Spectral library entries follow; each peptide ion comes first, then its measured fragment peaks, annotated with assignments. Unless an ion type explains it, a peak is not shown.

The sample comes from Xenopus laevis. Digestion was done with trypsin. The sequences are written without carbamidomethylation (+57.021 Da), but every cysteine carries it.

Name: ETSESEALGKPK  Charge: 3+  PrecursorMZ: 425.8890
102.055 12 a1
189.089 29 int(TS)
199.071 21 int(SE-H2O)
213.089 29 b2-H2O
217.084 46 int(SE)
226.157 12 y2-H2O
244.169 36 y2
288.121 16 int(SEA)
300.120 10 b3-H2O
419.895 15 prec-H2O^3
429.290 70 y4
470.763 19 y9-H2O^2
542.373 43 y5
613.411 32 y6
724.445 13 y7-H2O
829.480 21 y8
958.540 34 y9
1027.568 42 y10-H2O
1045.567 100 y10
Certainty: very strong, 99%

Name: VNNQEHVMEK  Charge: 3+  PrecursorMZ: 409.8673
84.084 7 imm K-NH3
110.072 6 imm H
129.101 10 y1-H2O
147.113 9 y1
214.117 10 b2
258.149 7 y2-H2O
276.158 6 y2
404.198 10 prec-NH3^3
407.200 7 y3
499.229 6 y8-NH3^2
506.263 9 y4
507.727 12 y8^2
643.334 7 y5
772.341 6 y6
1014.491 34 y8
1111.506 36 y9-NH3
1128.533 79 y9
1227.600 100 prec
Certainty: very strong, 99%

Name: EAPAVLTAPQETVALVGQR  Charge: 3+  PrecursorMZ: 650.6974
86.099 16 imm L/I
175.120 17 y1
226.116 35 int(PQ)
268.168 41 int(PAV)
280.133 25 b3-H2O
351.173 25 b4-H2O
355.163 46 int(PQE)
360.204 63 y3
450.246 28 b5-H2O
456.208 14 int(PQET)
459.273 59 y4
468.261 19 b5
482.306 14 int(PAVLT)
572.358 48 y5
599.335 23 y11^2
643.373 100 y6
742.464 33 y7
753.411 15 b8
843.495 19 y8
972.543 18 y9
1089.602 18 b11-H2O
1179.668 14 y11-H2O
1180.615 13 y11-NH3
1197.682 15 y11
Certainty: very strong, 99%

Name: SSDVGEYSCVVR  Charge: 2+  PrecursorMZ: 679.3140
133.041 13 imm C(cam)
175.120 49 y1
257.159 13 y2-NH3
272.087 66 b3-H2O
290.103 67 b3
533.292 16 y4
620.316 18 y5
783.365 43 y6
912.405 18 y7
969.464 100 y8
1068.547 25 y9
1183.526 15 b11
Certainty: very strong, 99%

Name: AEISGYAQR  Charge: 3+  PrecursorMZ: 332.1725
86.099 42 imm L/I
136.077 62 imm Y
175.121 26 y1
201.087 29 b2
303.182 100 y2
314.184 31 b3
374.215 18 y3
440.225 20 b5-H2O
458.227 63 b5
537.283 14 y4
593.296 16 a6
594.303 20 y5
621.280 19 b6
681.328 21 y6
794.431 12 y7
994.506 83 prec
Certainty: very strong, 99%

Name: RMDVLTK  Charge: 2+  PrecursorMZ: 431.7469
84.083 13 imm K-NH3
86.099 10 imm L/I
129.102 19 y1-H2O
130.087 11 y1-NH3
147.113 10 y1
230.151 8 y2-H2O
248.161 18 y2
386.152 11 b3-NH3
403.179 74 b3
460.314 5 y4
485.221 4 b4-NH3
502.246 57 b4
587.342 14 a5
598.306 2 b5-NH3
615.335 34 b5
616.348 6 b5+i
688.389 6 a6
698.362 3 b6-H2O
716.376 3 b6
862.497 100 prec
Certainty: very strong, 99%